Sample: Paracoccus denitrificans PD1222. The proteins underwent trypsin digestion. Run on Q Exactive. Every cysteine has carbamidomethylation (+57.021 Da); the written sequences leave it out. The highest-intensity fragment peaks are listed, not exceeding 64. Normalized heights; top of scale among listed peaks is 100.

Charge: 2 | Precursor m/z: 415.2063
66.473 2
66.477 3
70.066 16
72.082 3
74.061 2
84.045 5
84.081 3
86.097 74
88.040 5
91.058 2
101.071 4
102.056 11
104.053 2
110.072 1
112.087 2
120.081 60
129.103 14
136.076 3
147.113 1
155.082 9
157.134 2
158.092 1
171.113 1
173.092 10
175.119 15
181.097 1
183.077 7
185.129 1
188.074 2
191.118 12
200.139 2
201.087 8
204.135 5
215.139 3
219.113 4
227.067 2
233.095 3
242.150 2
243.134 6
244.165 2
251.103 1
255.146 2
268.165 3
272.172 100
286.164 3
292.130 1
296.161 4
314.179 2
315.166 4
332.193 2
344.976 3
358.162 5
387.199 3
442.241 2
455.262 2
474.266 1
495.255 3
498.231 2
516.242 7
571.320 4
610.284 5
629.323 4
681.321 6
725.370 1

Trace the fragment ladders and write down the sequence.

Taking the precursor at m/z 415.2063 with its charge of 2+, we get a neutral mass of 828.398 Da.

y series, C-terminal end first, starting from the mass of water plus a proton (19.018):
y1 175.119: +156.101 = R
y2 272.172: +97.053 = P
y3 387.199: +115.027 = D
y4 516.242: +129.043 = E
y5 629.323: +113.081 = L/I
Remaining mass between the last y ion and MH+: 200.08 = a gap (could be A + E, in either order)

Partial sequence: [200.08]LEDPR. I and L are not distinguished.

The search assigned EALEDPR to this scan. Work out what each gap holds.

Gap 200.08 -> EA (200.080)
The peptide's calculated mass is 828.398 Da.

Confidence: very high, 99%
Fragment annotation: {"70.07": "imm P", "84.05": "imm E-H2O", "86.10": "imm L/I", "88.04": "imm D", "102.06": "a1", "112.09": "imm R-NH3", "157.13": "internal AL-CO", "158.09": "y1-NH3", "173.09": "a2", "175.12": "y1", "183.08": "b2-H2O", "185.13": "internal AL", "201.09": "b2", "215.14": "internal LE-CO", "243.13": "internal LE", "255.15": "y2-NH3", "272.17": "y2", "296.16": "b3-H2O", "315.17": "y5^2", "358.16": "internal LED", "387.20": "y3", "498.23": "y4-H2O", "516.24": "y4", "629.32": "y5"}